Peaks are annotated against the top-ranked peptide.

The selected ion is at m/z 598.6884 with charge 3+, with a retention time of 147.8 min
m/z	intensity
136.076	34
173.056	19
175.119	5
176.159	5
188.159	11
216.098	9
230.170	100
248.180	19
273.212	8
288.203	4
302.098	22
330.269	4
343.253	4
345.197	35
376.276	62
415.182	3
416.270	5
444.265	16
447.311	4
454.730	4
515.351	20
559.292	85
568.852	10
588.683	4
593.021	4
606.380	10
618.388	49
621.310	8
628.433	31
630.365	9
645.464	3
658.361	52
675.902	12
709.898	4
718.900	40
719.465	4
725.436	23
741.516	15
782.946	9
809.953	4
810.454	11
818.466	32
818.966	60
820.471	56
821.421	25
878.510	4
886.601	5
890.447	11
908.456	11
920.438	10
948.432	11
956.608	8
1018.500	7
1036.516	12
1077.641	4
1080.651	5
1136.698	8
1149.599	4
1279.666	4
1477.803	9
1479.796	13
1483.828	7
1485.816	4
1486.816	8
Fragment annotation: Imm-Y 136.076; SQ internal 216.098; intact tag 230.170; b1 345.197; y1 376.276; a2 416.270; b2 444.265; y2-NH3 515.351; b3 559.292; y7(2+) 568.852; y8(2+) 618.388; y3-NH3 628.433; a4 630.365; y3 645.464; b4 658.361; y9(2+) 675.902; b10(2+) 709.898; y10(2+) 725.436; y4-NH3 741.516; b5 821.421; y5 886.601; b6-H2O 890.447; b6 908.456; y6-NH3 956.608; b7-H2O 1018.500; b7 1036.516; y7 1136.698; b8 1149.599
Best match: [TMT6plex]-DVDVYSQILRK[TMT6plex] (99%)
PTMs: a TMT 6/10/11-plex tag on the N-terminus and a TMT 6/10/11-plex tag on K11 | Molecular formula: C75[13C]8H138N18[15N]2O23 | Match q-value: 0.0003 | Order not shown by the fragments: L9-R10

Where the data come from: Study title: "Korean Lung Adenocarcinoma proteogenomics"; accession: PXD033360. The sample was prepared from Homo sapiens. Sample conditions: material: lung tissue; clinical group: never-smoker lung adenocarcinoma without EGFR or ALK alteration; extract: tryptic peptides, high-pH reversed-phase fraction, global proteome; fraction: 12. Enzyme: trypsin. Fragmentation by HCD; spectra measured on Q Exactive.